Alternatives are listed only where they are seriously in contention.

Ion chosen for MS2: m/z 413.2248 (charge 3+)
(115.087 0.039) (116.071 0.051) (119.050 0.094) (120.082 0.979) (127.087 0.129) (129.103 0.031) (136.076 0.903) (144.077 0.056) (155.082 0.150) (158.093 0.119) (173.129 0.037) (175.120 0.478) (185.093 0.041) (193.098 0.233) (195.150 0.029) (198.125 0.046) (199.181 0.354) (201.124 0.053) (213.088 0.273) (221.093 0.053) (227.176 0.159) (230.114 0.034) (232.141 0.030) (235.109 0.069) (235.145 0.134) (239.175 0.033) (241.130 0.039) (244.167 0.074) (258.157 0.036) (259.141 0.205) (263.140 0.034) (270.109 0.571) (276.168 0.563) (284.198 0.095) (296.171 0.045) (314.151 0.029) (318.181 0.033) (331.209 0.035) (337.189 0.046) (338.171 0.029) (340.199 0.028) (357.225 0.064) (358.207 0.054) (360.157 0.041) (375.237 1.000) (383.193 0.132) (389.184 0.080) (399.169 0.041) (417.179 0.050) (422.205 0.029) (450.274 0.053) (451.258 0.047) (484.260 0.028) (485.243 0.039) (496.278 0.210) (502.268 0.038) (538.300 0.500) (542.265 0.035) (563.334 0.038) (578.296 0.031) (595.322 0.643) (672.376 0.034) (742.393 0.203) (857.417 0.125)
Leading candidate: ILGPDFGYVTR
Certainty: toss-up
Next best: LLGPDFGYVTR [toss-up]
The sequence fits with Ile and with Leu.
Observed mass: 1236.653 Da
Annotation for the leading candidate: 375.237 y3; 120.082 F immonium; 136.076 Y immonium; 595.322 y5; 270.109 internal GPD; 276.168 y2; 538.300 y4; 175.120 y1; 199.181 a2; 213.088 internal PD; 193.098 internal GY-CO; 496.278 b5; 259.141 y2-NH3; 742.393 y6; 227.176 b2; 155.082 internal GP; 235.145 internal YV-CO; 383.193 internal LGPD; 127.087 internal GP-CO; 857.417 y7; 158.093 y1-NH3; 284.198 b3; 357.225 y3-H2O; 358.207 y3-NH3; 221.093 internal GY; 201.124 internal VT; 417.179 internal GPDF; 360.157 internal PDF; 185.093 internal PD-CO; 173.129 internal VT-CO; 258.157 y2-H2O; 263.140 internal YV; 578.296 y5-NH3

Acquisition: Source species: Homo sapiens. Protease for the digest: trypsin. MS/MS fragmentation: HCD.